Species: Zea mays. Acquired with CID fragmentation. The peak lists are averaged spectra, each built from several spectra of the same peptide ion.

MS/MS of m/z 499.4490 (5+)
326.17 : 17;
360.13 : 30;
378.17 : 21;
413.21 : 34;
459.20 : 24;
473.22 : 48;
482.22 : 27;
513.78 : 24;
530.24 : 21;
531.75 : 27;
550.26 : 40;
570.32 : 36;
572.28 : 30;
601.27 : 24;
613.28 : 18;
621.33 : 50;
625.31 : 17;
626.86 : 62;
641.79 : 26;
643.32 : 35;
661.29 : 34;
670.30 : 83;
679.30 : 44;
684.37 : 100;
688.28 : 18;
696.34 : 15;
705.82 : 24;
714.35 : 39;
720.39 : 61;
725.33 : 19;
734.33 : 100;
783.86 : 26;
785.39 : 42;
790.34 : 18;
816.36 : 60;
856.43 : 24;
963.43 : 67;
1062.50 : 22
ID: ITEEVAAAAAVGAGGYVFHEHHEK [99%]
Chemical formula: C111H165N31O35; Calculated mass: 2492.2084 Da; Share of listed intensity explained: 69%; Cleavages seen: 18 of 23; Stretches of unproven order: I1-E4, H22-K24
Interpreted peaks:
y3	413.21
y4	550.26
y5	679.30
y6	816.36
y7	963.43
y7 2+	482.22
y8	1062.50
y8 2+	531.75
y9 2+	613.28
y10 2+	641.79
y11 2+	670.30
y12 2+	705.82
y13 2+	734.33
y14 2+	783.86
b4	473.22
b5	572.28
b6	643.32
b7	714.35
b8	785.39
b9	856.43
y5-H2O	661.29
y13-H2O 2+	725.33
b3-H2O	326.17
b6-H2O	625.31
b7-H2O	696.34
int. TEE	360.13
int. TEEV	459.20